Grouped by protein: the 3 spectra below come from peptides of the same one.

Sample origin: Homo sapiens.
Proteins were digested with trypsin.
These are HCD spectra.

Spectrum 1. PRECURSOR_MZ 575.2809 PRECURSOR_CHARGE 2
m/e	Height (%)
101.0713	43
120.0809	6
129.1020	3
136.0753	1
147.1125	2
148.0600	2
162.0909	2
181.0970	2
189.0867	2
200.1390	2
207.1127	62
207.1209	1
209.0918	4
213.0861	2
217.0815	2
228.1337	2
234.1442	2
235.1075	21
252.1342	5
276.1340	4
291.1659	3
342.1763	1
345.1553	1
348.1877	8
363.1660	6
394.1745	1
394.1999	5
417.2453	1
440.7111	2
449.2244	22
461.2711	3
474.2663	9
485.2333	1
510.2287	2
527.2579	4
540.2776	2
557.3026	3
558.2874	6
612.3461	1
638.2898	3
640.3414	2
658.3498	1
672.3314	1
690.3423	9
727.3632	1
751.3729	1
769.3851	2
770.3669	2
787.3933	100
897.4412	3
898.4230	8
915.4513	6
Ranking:
- SFQPDTGRIE (prob. 99%)
Fragment matches:
101.0713,imm(Q)
120.0809,imm(F)
148.0600,y_1
189.0867,int. DT-CO
207.1127,a_2
213.0861,int. PD
217.0815,int. DT
235.1075,b_2
276.1340,int. FQ
345.1553,b_3-H2O
363.1660,b_3
394.1999,y_7 2+
417.2453,y_3
449.2244,y_8-H2O 2+
474.2663,y_4
527.2579,int. PDTGR
557.3026,y_5-H2O
558.2874,y_5-NH3
640.3414,int. PDTGRI
672.3314,y_6-H2O
690.3423,y_6
769.3851,y_7-H2O
770.3669,y_7-NH3
787.3933,y_7
897.4412,y_8-H2O
898.4230,y_8-NH3
915.4513,y_8

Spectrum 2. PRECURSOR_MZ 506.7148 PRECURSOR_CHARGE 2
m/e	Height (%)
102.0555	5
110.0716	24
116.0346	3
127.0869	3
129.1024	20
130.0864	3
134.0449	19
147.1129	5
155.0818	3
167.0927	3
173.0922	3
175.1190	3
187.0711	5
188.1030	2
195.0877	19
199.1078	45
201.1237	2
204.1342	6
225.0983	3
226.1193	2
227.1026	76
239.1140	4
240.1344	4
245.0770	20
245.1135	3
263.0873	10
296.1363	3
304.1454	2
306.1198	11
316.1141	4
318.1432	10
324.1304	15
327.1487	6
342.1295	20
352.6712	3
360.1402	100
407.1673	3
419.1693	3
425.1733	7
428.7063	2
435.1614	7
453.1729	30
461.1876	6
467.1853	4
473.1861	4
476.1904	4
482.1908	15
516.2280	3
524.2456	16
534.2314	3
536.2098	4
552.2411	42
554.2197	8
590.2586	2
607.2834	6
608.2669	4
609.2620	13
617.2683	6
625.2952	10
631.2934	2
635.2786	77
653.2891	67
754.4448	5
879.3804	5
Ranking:
- HGEEVTPED (prob. 99%)
Fragment matches:
102.0555,imm(E)
110.0716,imm(H)
116.0346,y_1-H2O
134.0449,y_1
167.0927,a_2
187.0711,int. GE
195.0877,b_2
199.1078,int. TP
201.1237,int. VT
227.1026,int. PE
245.0770,y_2-H2O
263.0873,y_2
296.1363,a_3
306.1198,b_3-H2O
316.1141,int. GEE
318.1432,b_6-H2O 2+
324.1304,b_3
327.1487,b_6 2+
342.1295,y_3-H2O
360.1402,y_3
435.1614,b_4-H2O
453.1729,b_4
461.1876,y_4
524.2456,a_5
534.2314,b_5-H2O
552.2411,b_5
625.2952,a_6
635.2786,b_6-H2O
653.2891,b_6
879.3804,b_8

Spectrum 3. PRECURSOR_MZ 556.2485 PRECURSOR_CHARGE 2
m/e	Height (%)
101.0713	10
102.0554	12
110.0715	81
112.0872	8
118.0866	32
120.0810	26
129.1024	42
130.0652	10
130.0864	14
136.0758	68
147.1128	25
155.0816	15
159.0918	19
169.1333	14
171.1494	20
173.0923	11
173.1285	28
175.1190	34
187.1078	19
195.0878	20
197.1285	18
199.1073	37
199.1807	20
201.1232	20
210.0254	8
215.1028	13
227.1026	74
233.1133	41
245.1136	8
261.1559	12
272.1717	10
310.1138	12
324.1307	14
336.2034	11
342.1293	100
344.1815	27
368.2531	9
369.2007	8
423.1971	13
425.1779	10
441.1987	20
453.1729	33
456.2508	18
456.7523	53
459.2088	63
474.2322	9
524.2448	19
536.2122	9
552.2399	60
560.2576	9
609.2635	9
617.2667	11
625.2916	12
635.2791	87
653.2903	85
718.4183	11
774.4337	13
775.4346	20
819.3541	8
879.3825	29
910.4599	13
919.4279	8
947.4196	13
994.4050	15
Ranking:
- HGEEVTPEDV (prob. 99%)
Fragment matches:
102.0554,imm(E)
110.0715,imm(H)
118.0866,y_1
195.0878,b_2
215.1028,y_2-H2O
233.1133,y_2
324.1307,b_3
342.1293,int. PED
425.1779,a_4
441.1987,y_4-H2O
453.1729,b_4
459.2088,y_4
524.2448,a_5
552.2399,b_5
560.2576,y_5
625.2916,a_6
635.2791,b_6-H2O
653.2903,b_6
879.3825,b_8
994.4050,b_9

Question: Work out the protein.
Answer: Pyruvate carboxylase, mitochondrial (PC, P11498).

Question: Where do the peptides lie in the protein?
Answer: SFQPDTGRIE (386-395), HGEEVTPED (998-1006), HGEEVTPEDV (998-1007).

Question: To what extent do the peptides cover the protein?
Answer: A total of 20 of 1178 residues (2%).